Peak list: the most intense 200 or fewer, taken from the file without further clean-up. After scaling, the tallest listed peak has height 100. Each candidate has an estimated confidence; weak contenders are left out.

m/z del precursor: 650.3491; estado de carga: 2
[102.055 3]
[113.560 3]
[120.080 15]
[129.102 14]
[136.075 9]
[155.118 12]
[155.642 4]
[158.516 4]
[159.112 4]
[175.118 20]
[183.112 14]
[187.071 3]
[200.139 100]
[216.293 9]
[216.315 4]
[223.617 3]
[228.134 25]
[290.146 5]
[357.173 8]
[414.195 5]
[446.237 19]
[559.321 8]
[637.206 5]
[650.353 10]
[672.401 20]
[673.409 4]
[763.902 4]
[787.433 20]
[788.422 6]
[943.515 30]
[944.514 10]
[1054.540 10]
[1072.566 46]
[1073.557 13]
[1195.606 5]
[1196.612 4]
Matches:
  NIEGVDLIGVDR - 99%
PTMs: none; Error: +0.5 ppm; Bonds covered: 9 of 11; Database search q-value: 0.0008; From protein: Large ribosomal subunit protein uL4 (H312_02237, A0A059F047); Neutral mass: 1298.684 Da
Peak annotations: 175.118 (y1), 290.146 (y2), 446.237 (y4), 559.321 (y5), 672.401 (y6), 787.433 (y7), 943.515 (y9), 1072.566 (y10), 228.134 (b2), 357.173 (b3), 414.195 (b4), 1054.540 (y10-H2O), 200.139 (a2), 187.071 (internal EG), 102.055 (Imm-E), 673.409 (y6 M+1), 944.514 (y9 M+1)

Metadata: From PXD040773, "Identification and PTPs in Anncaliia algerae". Origin (species): Anncaliia algerae. Sample details: material: purified polar tubes from germinated spores; extract: total extract: 2.5% SDS with 100 mM DTT. Protease used: trypsin. The spectra come from Q Exactive HF, and fragmentation was by HCD.